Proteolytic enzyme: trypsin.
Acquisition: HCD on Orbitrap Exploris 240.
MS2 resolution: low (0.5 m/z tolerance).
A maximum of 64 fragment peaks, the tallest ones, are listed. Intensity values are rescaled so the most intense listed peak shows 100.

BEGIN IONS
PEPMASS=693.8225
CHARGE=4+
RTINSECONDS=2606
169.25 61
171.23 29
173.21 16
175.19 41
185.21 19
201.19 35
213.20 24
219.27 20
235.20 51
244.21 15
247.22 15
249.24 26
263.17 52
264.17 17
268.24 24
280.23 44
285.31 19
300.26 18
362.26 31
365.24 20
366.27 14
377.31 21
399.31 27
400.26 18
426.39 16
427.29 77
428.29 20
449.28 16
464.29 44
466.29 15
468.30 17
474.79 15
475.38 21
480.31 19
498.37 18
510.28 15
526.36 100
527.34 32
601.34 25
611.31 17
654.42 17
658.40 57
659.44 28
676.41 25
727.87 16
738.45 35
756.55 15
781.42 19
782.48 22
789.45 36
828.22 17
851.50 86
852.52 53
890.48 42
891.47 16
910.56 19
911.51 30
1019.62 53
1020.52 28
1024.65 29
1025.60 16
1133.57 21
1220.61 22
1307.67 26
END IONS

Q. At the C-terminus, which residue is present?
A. Arginine, symbol R.

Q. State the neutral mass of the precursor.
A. Subtract 1.00728 from the m/z and multiply the result by 4: 2771.261 Da.

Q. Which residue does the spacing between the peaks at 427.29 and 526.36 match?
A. A difference of 99.07 is observed; it matches valine (V), residue mass 99.07.

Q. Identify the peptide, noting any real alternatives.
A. AAHFVPDLPAVAEFSSNETMGHSSDR - firm, 99%

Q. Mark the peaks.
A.
175.19 y1+
377.31 y3+
464.29 y4+
601.34 y5+
658.40 y6+
789.45 y7+
890.48 y8+
1133.57 y10+
1220.61 y11+
1307.67 y12+
654.42 y12++
727.87 y13++
828.22 y15++
280.23 b3+
427.29 b4+
526.36 b5+
738.45 b7+
851.50 b8+
426.39 b8++
474.79 b9++
1019.62 b10+
399.31 a4+
498.37 a5+
510.28 y9++ or b10++
428.29 b4+ isotope
527.34 b5+ isotope
659.44 y6+ isotope
852.52 b8+ isotope
891.47 y8+ isotope
1020.52 b10+ isotope

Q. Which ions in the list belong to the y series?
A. y1, y3, y4, y5, y6, y7, y8, y10, y11, y12, y13 and y15.

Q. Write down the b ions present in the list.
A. b3, b4, b5, b7, b8, b9 and b10.

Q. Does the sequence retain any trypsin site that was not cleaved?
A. Missed sites: 0.